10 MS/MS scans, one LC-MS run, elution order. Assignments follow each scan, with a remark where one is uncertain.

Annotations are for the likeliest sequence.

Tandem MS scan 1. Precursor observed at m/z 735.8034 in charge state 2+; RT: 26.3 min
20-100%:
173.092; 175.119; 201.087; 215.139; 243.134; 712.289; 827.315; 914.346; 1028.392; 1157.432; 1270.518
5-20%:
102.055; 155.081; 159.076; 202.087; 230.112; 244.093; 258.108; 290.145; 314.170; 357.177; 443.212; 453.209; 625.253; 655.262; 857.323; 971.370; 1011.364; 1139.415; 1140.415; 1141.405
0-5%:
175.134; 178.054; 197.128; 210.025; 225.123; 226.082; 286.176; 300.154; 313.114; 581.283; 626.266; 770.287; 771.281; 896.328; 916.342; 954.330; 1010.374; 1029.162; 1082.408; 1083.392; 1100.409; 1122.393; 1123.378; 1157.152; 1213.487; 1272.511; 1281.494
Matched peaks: imm(E) = 102.06 | a2 = 173.09 | y1 = 175.12 | b2 = 201.09 | b2 isotope = 202.09 | int(EI-CO) = 215.14 | int(EI-H2O) = 225.12 | int(EN-H2O) = 226.08 | int(EI) = 243.13 | int(EN) = 244.09 | a3 = 286.18 | y2 = 290.15 | b3 = 314.17 | int(IEN) = 357.18 | b4 = 443.21 | y3 = 453.21 | y4 = 625.25 | y5 = 712.29 | y6 = 827.32 | y7-H2O = 896.33 | y7 = 914.35 | y8-H2O = 1010.37 | y8-NH3 = 1011.36 | y8 = 1028.39 | y9-H2O = 1139.42 | y9-NH3 = 1140.42 | y9 = 1157.43 | y10 = 1270.52
Match: AEIENSDSD(+57.02)YDR [0.75]
Neutral mass: 1469.592 Da

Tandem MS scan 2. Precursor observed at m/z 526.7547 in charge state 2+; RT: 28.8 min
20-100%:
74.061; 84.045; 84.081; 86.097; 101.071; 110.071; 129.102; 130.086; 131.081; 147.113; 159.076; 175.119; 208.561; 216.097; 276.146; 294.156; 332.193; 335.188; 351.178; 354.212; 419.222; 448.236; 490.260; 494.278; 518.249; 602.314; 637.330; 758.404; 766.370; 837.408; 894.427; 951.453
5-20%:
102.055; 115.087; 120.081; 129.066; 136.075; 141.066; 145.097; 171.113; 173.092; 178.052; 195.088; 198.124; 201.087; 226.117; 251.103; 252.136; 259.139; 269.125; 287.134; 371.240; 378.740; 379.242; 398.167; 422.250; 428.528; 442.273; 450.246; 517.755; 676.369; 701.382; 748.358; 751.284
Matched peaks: a1 = 74.06 | imm(E-H2O) = 84.05 | imm(K-NH3) = 84.08 | imm(Q) = 101.07 | imm(E) = 102.06 | imm(F) = 120.08 | int(GA) = 129.07 | y1-H2O = 129.10 | y1-NH3 = 130.09 | a2 = 131.08 | b2-H2O = 141.07 | y1 = 147.11 | b2 = 159.08 | int(AE-CO) = 173.09 | int(AE) = 201.09 | b3 = 216.10 | a4 = 259.14 | b4-H2O = 269.13 | b4 = 287.13 | y3 = 332.19 | b5-H2O = 398.17 | y4 = 419.22 | y5 = 490.26 | y6 = 637.33 | y7-H2O = 748.36 | y7 = 766.37 | y8 = 837.41 | y9 = 894.43 | y10 = 951.45
Match: TGGAEFASGQK [0.99]
Theoretical neutral mass: 1051.4934 Da; Mass error: +1.3 ppm; Explained intensity: 61%; From protein: Fructose-bisphosphate aldolase (RAM_46720, A0A9R0P7S0); Position in protein: 54-64; Neutral mass: 1051.495 Da

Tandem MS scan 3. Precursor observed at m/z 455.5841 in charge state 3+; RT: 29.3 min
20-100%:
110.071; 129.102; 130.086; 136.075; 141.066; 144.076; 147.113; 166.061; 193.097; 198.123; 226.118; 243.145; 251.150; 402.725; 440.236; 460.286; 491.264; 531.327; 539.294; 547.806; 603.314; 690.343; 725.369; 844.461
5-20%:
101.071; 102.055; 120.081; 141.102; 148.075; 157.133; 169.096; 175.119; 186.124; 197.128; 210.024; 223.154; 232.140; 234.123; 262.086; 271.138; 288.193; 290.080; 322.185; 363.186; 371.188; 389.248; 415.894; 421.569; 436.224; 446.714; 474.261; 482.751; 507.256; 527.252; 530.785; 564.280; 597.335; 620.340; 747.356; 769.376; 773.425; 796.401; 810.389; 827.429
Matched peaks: imm(H) = 110.07 | a2 = 157.13 | y1 = 175.12 | y2 = 232.14 | y7^2 = 363.19 | y4 = 440.24 | y5 = 539.29 | y7 = 725.37 | y8 = 796.40
Match: IADRLADAVHAGR [0.55]
Neutral mass: 1363.730 Da

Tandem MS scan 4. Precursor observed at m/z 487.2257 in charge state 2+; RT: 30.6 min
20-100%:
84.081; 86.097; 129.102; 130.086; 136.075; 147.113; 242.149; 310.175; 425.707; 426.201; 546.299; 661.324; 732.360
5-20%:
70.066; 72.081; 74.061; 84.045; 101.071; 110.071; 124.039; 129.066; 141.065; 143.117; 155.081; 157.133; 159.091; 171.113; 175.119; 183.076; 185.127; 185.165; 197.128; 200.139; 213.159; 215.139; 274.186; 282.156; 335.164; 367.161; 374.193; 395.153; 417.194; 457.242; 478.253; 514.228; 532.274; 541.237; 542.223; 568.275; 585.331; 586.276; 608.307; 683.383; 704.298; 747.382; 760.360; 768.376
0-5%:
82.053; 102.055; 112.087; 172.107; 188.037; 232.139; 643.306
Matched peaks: -
Match: none found
Neutral mass: 972.437 Da

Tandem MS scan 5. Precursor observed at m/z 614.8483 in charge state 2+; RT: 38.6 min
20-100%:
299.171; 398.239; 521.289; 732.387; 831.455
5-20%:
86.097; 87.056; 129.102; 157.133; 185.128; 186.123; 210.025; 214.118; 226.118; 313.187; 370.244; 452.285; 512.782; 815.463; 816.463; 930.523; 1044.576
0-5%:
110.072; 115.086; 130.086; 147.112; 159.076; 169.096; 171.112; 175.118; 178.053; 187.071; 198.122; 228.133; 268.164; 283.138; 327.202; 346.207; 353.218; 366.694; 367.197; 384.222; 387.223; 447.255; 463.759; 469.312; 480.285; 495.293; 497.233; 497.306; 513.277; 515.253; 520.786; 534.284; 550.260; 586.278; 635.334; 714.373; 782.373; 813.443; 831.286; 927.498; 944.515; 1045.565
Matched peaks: imm(L/I) = 86.10 | imm(N) = 87.06 | y1-H2O = 129.10 | y1-NH3 = 130.09 | y1 = 147.11 | a2 = 157.13 | int(TG) = 159.08 | b2 = 185.13 | int(NV-CO) = 186.12 | int(NV) = 214.12 | int(LN) = 228.13 | b3 = 299.17 | int(NVV) = 313.19 | int(LNV) = 327.20 | y4 = 346.21 | y8^2 = 366.69 | a4 = 370.24 | b4 = 398.24 | y5 = 447.26 | a5 = 469.31 | b5-NH3 = 480.29 | b5 = 497.31 | y6 = 534.28 | y7 = 635.33 | y8-H2O = 714.37 | y8 = 732.39 | y9-H2O = 813.44 | y9 = 831.46 | y10 = 930.52
Match: ALNVVPTSTGAAK [0.99]
Theoretical neutral mass: 1227.6823 Da; Mass error: -0.2 ppm; Explained intensity: 70%; From protein: Glyceraldehyde-3-phosphate dehydrogenase (RAM_14220, A0A9R0NVE4); Position in protein: 202-214; Neutral mass: 1227.682 Da

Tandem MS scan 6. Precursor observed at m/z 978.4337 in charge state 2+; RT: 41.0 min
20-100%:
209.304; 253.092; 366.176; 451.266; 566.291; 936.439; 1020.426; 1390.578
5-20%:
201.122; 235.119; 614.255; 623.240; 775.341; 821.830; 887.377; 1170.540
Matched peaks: b2 = 201.12 | int(PH) = 235.12 | int(HD) = 253.09 | int(IHD) = 366.18 | b4 = 451.27 | b5 = 566.29 | int(PHSYE) = 614.26 | b14^2 = 775.34 | y15^2 = 821.83 | b9 = 936.44 | y9 = 1020.43 | b11 = 1170.54 | y13 = 1390.58
Match: SIIHDPSADPHSYETTAD [0.90]
Theoretical neutral mass: 1954.8545 Da; Mass error: -0.8 ppm; Explained intensity: 90%; From protein: Metal ABC transporter periplasmic protein (RAM_44635, A0A9R0UDR5); Position in protein: 69-86; Neutral mass: 1954.853 Da

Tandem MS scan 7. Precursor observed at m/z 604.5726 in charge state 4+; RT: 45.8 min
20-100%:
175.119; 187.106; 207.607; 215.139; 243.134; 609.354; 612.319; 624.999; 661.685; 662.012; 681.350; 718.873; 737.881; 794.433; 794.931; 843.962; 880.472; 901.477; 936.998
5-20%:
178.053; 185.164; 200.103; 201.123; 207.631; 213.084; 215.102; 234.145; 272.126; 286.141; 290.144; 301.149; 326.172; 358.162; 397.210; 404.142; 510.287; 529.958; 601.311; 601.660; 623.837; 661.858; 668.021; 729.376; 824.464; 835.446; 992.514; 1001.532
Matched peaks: y1 = 175.12 | int(DV-CO) = 187.11 | int(AQ) = 200.10 | int(DV) = 215.10 | a2 = 215.14 | b2 = 243.13 | int(ADV) = 286.14 | y2 = 290.14 | int(TAQ) = 301.15 | b3-H2O = 326.17 | b4-H2O = 397.21 | y13^3 = 529.96 | y10^2 = 623.84 | y16^3 = 625.00 | y11^2 = 681.35 | y12-NH3^2 = 729.38 | y12^2 = 737.88 | y13^2 = 794.43 | y13^2 isotope = 794.93 | y14-NH3^2 = 835.45 | y14^2 = 843.96 | y15^2 = 901.48 | y16^2 = 937.00 | y17-NH3^2 = 992.51
Match: LETAQADVLLDH(+57.02)LGPIRPEDR [0.40]; else LETAQADVLLDHLGPIRPE(+57.02)DR [0.20]; else LETAQADVLLDHLGPIRPED(+57.02)R [0.05]
Localization is not certain.
Neutral mass: 2414.261 Da

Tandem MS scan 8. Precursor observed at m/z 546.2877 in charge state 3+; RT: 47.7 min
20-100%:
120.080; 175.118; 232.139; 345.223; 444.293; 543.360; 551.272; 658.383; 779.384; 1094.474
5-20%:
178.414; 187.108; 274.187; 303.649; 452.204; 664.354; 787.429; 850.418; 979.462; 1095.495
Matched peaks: y1 = 175.12 | y2 = 232.14 | y3 = 345.22 | y4 = 444.29 | b3 = 452.20 | y5 = 543.36 | b4 = 551.27 | y6 = 658.38 | b5 = 664.35 | b6 = 779.38 | y7 = 787.43 | b7 = 850.42 | b8 = 979.46
Match: (+57.02)-AWHVIDAEDVVLGR [0.50]; else AWH(+57.02)VIDAEDVVLGR [0.20]
Localization is not certain.
Neutral mass: 1635.841 Da

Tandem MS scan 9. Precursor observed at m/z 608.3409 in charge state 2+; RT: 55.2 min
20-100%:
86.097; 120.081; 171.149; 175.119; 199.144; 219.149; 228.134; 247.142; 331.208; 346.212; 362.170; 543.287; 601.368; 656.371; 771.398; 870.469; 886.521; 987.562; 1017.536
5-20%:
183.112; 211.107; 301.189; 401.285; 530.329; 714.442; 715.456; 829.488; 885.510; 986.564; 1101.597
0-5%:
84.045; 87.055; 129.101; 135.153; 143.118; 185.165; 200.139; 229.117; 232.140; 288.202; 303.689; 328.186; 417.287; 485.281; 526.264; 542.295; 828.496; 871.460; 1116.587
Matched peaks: imm(L/I) = 86.10 | imm(F) = 120.08 | a2 = 171.15 | y1 = 175.12 | b2 = 199.14 | int(VF-CO) = 219.15 | int(DL) = 229.12 | y2 = 232.14 | int(VF) = 247.14 | int(VDL) = 328.19 | y3 = 331.21 | b3 = 346.21 | int(FVD) = 362.17 | y5-NH3 = 526.26 | b5-H2O = 542.30 | y5 = 543.29 | y6 = 656.37 | y7 = 771.40 | y8 = 870.47 | y9 = 1017.54
Match: VVFVDLPDVGR [0.99]
Theoretical neutral mass: 1214.6659 Da; Mass error: +1.1 ppm; Explained intensity: 72%; From protein: Glycine cleavage system H protein (gcvH, A0A9R0UAE3); Position in protein: 40-50; Neutral mass: 1214.667 Da

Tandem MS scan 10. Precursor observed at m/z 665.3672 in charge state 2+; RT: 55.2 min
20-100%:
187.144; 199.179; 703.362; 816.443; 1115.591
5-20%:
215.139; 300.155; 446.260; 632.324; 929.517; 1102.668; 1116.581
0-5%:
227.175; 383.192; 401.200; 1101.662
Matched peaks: a2 = 187.14 | int(LI-CO) = 199.18 | b2 = 215.14 | int(LI) = 227.18 | int(IGE) = 300.16 | b4-H2O = 383.19 | b4 = 401.20 | y4 = 446.26 | y5 = 632.32 | y6 = 703.36 | y7 = 816.44 | y10 = 1115.59
Match: TIGELIAE(+57.02)ALDK [0.70]
Neutral mass: 1328.720 Da

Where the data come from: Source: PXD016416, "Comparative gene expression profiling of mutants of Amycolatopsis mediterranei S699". The origin of the sample is Amycolatopsis mediterranei S699. Experimental condition: material: cells. The digestion used trypsin. Source instrument: Q Exactive.